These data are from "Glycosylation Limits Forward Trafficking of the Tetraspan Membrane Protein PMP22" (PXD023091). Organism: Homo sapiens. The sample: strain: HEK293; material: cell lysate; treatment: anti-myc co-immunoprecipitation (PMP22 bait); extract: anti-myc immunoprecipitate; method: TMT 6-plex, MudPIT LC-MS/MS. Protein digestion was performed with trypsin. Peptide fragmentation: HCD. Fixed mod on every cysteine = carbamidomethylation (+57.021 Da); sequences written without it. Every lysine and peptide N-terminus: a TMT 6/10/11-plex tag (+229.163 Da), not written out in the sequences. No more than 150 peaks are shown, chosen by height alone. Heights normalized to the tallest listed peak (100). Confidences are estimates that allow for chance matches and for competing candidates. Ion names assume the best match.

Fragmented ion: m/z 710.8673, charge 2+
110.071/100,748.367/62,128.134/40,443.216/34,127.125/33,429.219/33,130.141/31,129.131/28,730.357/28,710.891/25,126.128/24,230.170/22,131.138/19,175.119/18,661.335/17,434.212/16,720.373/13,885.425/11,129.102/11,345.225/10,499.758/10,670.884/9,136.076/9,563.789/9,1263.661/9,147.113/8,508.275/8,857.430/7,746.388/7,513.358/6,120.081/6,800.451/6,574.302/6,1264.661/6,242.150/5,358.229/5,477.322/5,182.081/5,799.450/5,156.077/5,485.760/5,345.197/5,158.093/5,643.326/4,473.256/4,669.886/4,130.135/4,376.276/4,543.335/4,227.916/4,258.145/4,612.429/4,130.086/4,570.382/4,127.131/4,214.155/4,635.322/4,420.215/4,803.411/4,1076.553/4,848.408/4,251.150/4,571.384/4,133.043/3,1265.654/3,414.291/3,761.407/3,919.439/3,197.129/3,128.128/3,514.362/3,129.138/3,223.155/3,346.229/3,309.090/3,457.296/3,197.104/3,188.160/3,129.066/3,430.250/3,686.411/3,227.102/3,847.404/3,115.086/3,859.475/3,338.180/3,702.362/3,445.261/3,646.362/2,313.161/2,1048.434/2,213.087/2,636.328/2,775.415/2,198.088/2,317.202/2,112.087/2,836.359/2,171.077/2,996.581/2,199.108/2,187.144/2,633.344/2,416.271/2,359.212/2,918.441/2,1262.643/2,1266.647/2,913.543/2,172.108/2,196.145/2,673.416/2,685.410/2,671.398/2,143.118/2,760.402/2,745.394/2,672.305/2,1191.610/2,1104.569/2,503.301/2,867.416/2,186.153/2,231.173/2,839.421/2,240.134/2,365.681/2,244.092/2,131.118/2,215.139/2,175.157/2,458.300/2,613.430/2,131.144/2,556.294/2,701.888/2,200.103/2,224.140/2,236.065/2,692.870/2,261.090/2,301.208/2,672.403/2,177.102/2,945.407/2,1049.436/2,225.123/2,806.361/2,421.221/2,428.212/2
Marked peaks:
y1 +Y: 182.081
y6: 760.402
b1 +D: 345.197
b3 +GA: 473.256
b4 +T: 574.302
b5 +S: 661.335
b6 +S: 748.367
b7 +H: 885.425
b7^2: 443.216
b8^2 +L: 499.758
b9^2 +Q: 563.789
b4-18: 556.294
b5-18: 643.326
b6-18: 730.357
b7-18: 867.416
b7-18^2: 434.212
a1: 317.202
a3: 445.261
a5: 633.344
a6: 720.373
a7: 857.430
internal-GA: 129.066
internal-LQ-28: 214.155
internal-HL-28: 223.155
internal-LQ: 242.150
internal-HL: 251.150
internal-SHL: 338.180
immonium H: 110.071
immonium Y: 136.076
cleaved tag: 230.170
reporter ion: 126.128
reporter ion: 127.125
reporter ion: 127.131
reporter ion: 128.128
reporter ion: 128.134
reporter ion: 129.131
reporter ion: 129.138
reporter ion: 130.135
reporter ion: 130.141
reporter ion: 131.138
reporter ion: 131.144
cleaved tag iso1: 231.173
Hits:
1. DGATSSHLQIY 99%
Chemical formula: C59[13C]4H98N15[15N]O21
Calculated monoisotopic mass: 1419.7197 Da
Explained intensity: 59%
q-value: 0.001
Protein match: E3 ubiquitin-protein ligase RNFT1 (RNFT1, Q5M7Z0)
Residues: 425-435
Precursor neutral mass: 1419.720 Da
Order not shown by the fragments: G2-A3